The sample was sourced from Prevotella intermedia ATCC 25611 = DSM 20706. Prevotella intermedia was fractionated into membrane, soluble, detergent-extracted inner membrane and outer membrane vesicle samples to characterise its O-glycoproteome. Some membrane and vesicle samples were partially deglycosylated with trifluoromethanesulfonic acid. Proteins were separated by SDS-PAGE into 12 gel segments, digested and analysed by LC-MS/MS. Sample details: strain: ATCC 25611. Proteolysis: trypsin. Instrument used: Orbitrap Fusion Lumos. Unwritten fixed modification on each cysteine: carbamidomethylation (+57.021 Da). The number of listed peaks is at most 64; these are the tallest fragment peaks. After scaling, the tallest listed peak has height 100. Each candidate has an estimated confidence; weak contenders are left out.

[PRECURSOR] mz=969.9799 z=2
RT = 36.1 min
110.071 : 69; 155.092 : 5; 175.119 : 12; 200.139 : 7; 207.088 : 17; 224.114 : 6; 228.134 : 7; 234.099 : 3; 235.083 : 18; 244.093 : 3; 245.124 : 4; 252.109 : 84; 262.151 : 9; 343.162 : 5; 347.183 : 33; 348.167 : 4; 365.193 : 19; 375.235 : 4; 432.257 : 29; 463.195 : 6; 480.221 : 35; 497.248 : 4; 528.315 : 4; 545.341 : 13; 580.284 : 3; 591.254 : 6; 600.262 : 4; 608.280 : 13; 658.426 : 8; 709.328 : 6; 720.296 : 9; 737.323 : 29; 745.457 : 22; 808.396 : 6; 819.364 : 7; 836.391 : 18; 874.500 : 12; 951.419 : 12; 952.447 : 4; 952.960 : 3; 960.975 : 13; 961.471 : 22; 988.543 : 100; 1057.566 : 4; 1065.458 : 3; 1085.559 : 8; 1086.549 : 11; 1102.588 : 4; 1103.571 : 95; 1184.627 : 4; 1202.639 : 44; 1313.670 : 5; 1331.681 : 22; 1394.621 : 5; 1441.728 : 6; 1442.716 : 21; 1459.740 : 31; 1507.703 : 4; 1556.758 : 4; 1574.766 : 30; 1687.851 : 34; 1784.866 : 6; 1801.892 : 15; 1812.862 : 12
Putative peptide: HNLDQEVN[Deamidated]NESLIGLSR, probability 99%
Theoretical neutral mass: 1937.9443 Da; Explained intensity: 95%; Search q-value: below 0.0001; Order taken from the database: none
Fragment ions: 175.119 (y1), 262.151 (y2), 375.235 (y3), 432.257 (y4), 545.341 (y5), 658.426 (y6), 745.457 (y7), 874.500 (y8), 988.543 (y9), 1103.571 (y10), 1202.639 (y11), 1331.681 (y12), 1459.740 (y13), 1574.766 (y14), 1687.851 (y15), 1801.892 (y16), 252.109 (b2), 365.193 (b3), 480.221 (b4), 608.280 (b5), 737.323 (b6), 836.391 (b7), 951.419 (b8), 1065.458 (b9), 1394.621 (b12), 1507.703 (b13), 245.124 (y2-NH3), 528.315 (y5-NH3), 1085.559 (y10-H2O), 1086.549 (y10-NH3), 1184.627 (y11-H2O), 1313.670 (y12-H2O), 1441.728 (y13-H2O), 1442.716 (y13-NH3), 1556.758 (y14-H2O), 1784.866 (y16-NH3), 234.099 (b2-H2O), 235.083 (b2-NH3), 347.183 (b3-H2O), 348.167 (b3-NH3), 463.195 (b4-NH3), 591.254 (b5-NH3), 720.296 (b6-NH3), 819.364 (b7-NH3), 224.114 (a2), 580.284 (a5), 709.328 (a6), 808.396 (a7), 960.975 (precursor-H2O++), 961.471 (precursor-NH3++), 200.139 (internal NL-CO), 228.134 (internal NL), 244.093 (internal DQ), 343.162 (internal NLD), 110.071 (imm(H))